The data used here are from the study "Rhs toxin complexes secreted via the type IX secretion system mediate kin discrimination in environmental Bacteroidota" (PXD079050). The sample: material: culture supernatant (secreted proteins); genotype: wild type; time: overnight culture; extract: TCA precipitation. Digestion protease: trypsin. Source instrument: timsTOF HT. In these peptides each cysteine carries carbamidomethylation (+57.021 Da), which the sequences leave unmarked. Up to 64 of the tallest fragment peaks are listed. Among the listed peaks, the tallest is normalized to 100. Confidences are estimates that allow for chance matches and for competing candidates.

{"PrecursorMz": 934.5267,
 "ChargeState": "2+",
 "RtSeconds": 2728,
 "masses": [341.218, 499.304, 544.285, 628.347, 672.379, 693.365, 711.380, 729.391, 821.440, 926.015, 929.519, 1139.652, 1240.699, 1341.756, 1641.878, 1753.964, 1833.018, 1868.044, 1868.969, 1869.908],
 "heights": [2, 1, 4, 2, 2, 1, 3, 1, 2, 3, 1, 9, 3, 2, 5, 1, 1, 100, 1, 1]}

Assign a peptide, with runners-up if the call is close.
1. LINWTTPLSGIKPSANR [very high]

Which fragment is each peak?
b3	341.218
y5	544.285
b5	628.347
y6	672.379
b6-H2O	711.380
b6	729.391
y15^2+	821.440
precursor-NH3^2+	926.015
y9	929.519
y11	1139.652
y12	1240.699
y13	1341.756
y15	1641.878
precursor	1868.044

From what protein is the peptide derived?
Type IV secretion protein Rhs (D1631_07505, A0A3M7TEQ7), residues 1637 to 1653 (shared; other genes: 1).

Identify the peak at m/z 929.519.
m/z 929.519 is labelled y9, which refers to the last 9 residues (SGIKPSANR), charge 1+.

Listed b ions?
b3, b5 and b6.

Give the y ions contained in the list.
y5, y6, y9, y11, y12, y13 and y15.